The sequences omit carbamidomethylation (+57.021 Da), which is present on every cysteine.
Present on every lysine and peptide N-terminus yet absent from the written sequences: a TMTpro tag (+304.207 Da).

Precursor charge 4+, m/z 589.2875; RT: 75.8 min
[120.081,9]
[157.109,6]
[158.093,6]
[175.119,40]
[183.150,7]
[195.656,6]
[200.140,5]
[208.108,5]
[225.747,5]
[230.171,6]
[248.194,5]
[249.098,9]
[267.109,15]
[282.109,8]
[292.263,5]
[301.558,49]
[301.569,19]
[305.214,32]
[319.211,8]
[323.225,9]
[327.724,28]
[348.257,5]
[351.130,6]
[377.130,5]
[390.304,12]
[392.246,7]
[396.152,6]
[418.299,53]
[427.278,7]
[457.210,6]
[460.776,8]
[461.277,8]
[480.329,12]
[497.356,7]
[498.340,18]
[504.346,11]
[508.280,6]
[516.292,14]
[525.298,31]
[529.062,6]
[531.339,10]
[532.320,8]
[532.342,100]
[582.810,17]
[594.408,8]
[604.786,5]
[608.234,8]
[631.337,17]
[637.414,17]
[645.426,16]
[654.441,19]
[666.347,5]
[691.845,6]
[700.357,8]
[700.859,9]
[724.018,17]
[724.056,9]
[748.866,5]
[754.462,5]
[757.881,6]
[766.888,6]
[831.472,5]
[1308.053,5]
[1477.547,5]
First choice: LNINS(+79.97)S(+79.97)PDEHEPLLRR
Match probability: 0.99
Other contenders: none in contention
Mods: phosphorylation on S5 and phosphorylation on S6; Chemical formula: C88[13C]7H159N27[15N]2O36P2; Calculated mass: 2353.1153 Da; Error: +2.4 ppm; Bond coverage: 10 of 15; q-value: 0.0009; Stretches of unproven order: N4-S6, P12-R15
Assigned peaks:
y(1)-H2O: 157.109
y(1)-NH3: 158.093
y(1): 175.119
int(EH-H2O): 249.098
int(EH): 267.109
tag ion: 305.214
y(5)-NH3^2+: 319.211
y(5)^2+: 327.724
a(1): 390.304
y(6)^2+: 392.246
int(EHE): 396.152
b(1): 418.299
y(3)-NH3: 427.278
y(7)^2+: 460.776
y(7)^2+ isotope: 461.277
int(PLLR): 480.329
a(2): 504.346
y(8)-H2O^2+: 516.292
y(8)^2+: 525.298
b(2): 532.342
y(9)^2+: 582.810
int(PDEHE): 608.234
y(10)^2+: 631.337
y(5)-NH3: 637.414
b(3): 645.426
y(5): 654.441

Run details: Sample origin: Mus musculus. The sample: material: brain. Digest: trypsin. Data were collected with HCD fragmentation on Q Exactive HF.